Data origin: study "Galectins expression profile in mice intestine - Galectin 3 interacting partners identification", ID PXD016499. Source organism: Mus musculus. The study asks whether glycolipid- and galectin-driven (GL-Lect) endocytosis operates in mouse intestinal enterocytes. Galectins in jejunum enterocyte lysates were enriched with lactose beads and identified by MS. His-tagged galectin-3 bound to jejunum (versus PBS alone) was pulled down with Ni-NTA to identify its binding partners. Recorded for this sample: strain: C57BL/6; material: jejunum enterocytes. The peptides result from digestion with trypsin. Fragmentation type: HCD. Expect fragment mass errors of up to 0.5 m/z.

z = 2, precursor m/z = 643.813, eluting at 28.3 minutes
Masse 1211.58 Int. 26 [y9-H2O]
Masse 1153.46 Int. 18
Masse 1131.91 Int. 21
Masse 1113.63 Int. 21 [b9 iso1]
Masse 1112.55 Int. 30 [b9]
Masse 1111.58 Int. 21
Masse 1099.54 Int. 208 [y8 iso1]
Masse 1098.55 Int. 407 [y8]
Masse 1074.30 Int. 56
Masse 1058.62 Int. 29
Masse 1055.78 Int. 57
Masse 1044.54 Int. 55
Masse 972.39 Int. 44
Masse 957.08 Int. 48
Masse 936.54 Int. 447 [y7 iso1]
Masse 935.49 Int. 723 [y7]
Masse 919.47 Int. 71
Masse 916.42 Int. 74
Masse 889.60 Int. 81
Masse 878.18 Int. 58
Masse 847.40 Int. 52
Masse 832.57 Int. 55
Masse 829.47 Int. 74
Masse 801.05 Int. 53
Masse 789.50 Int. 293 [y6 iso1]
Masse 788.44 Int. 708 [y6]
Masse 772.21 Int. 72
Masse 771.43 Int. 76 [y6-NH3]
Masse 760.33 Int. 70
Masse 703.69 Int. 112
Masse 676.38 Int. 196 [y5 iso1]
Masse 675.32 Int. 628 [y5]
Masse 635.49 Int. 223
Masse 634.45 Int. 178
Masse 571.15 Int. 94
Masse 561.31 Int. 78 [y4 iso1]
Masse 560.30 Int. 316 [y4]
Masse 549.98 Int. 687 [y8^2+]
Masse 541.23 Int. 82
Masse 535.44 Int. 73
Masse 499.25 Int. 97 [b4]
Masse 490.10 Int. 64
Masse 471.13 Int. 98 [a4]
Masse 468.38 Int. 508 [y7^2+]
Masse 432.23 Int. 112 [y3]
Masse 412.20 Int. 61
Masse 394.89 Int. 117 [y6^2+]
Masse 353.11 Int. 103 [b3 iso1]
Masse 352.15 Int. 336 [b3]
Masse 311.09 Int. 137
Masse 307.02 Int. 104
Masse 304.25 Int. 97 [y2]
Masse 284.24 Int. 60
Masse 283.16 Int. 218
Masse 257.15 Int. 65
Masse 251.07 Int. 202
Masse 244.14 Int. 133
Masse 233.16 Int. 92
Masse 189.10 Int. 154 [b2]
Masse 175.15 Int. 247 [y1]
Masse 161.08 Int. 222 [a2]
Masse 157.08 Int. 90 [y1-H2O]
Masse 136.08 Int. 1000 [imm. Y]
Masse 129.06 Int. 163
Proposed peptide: GMYFLDQKER (confidence 0.99)
Formula: C57H87N15O17S; Calculated monoisotopic mass: 1285.6125 Da; Explained intensity: 72%; Bonds covered: 8 of 9; Source protein: Unconventional myosin-VIIb (Myo7b, Q99MZ6); Residues: 1432-1441; Taxon: Mus musculus; Precursor neutral mass: 1285.611 Da